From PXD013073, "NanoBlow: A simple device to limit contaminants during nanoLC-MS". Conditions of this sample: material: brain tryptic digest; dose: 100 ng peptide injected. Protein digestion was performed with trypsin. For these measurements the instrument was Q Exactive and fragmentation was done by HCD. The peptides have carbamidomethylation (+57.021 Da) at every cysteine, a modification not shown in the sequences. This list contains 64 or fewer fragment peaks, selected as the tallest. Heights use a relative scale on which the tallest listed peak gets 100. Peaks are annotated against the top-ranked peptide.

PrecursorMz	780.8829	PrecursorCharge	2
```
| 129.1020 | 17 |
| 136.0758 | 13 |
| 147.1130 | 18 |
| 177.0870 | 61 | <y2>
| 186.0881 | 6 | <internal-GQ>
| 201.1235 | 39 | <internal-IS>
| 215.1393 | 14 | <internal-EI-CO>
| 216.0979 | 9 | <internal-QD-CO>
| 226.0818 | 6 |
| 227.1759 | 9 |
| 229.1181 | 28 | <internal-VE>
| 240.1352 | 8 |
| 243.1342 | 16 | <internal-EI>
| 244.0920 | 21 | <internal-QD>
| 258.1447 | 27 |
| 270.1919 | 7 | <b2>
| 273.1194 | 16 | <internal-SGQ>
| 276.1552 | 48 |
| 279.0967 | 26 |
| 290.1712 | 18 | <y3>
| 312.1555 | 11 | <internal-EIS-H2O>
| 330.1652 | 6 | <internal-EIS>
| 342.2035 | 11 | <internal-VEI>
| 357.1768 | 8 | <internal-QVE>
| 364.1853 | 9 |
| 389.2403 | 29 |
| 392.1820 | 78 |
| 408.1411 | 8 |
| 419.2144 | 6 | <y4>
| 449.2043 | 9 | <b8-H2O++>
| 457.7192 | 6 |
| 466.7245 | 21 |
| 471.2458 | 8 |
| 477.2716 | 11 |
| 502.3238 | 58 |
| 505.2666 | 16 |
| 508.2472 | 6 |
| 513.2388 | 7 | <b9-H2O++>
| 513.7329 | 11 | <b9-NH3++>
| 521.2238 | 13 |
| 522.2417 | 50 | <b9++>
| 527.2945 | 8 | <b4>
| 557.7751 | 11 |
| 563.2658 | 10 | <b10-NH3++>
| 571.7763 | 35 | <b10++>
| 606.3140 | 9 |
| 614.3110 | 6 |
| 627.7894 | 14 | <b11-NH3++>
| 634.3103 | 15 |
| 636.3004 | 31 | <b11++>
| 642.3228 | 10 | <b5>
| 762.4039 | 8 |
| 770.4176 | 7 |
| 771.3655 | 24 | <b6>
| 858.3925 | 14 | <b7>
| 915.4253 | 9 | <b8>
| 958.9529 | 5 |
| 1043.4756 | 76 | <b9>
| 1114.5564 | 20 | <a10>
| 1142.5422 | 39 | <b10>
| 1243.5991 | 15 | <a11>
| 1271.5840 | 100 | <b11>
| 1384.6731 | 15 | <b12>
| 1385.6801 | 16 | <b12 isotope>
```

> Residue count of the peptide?
Residue count: 14.

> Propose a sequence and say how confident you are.
IREQDESGQVEISA, confident, 99%

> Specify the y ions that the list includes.
y2, y3 and y4.

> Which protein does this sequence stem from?
Hepatic and glial cell adhesion molecule (Hepacam, Q640R3), residues 405 to 418.

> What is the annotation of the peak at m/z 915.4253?
At m/z 915.4253: b8, corresponding to the first 8 residues (IREQDESG), charge 1+.